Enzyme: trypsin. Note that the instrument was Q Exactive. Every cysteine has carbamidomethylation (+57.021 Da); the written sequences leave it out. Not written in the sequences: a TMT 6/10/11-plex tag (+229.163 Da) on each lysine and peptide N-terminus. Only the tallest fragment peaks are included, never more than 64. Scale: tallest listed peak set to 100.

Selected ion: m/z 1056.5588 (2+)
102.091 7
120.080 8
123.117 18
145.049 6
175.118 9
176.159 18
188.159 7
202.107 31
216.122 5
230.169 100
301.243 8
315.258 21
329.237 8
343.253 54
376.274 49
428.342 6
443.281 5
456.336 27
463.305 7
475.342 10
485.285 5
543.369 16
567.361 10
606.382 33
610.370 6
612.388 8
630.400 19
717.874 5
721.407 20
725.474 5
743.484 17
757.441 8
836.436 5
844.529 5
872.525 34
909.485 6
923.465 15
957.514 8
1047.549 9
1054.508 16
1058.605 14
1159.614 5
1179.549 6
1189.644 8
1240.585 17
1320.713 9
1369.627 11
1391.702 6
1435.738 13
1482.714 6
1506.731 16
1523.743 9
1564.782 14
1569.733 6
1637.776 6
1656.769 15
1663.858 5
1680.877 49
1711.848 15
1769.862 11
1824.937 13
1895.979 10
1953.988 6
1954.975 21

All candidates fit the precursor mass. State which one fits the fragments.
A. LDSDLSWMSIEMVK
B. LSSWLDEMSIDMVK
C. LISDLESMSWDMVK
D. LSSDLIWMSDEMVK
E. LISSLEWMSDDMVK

E, peptide LISSLEWMSDDMVK.

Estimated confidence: 99%
Peak identities:
230.17,whole tag
315.26,a1
343.25,b1
376.27,y1
428.34,a2
456.34,b2
475.34,y2
543.37,b3
606.38,y3
612.39,b4-H2O
630.40,b4
721.41,y4
725.47,b5-H2O
743.48,b5
836.44,y5
844.53,a6
872.53,b6
923.47,y6
1047.55,precursor-H2O²⁺
1054.51,y7
1058.61,b7
1189.64,b8
1240.59,y8
1369.63,y9
1391.70,b10
1482.71,y10
1506.73,b11
1569.73,y11
1637.78,b12
1656.77,y12
1769.86,y13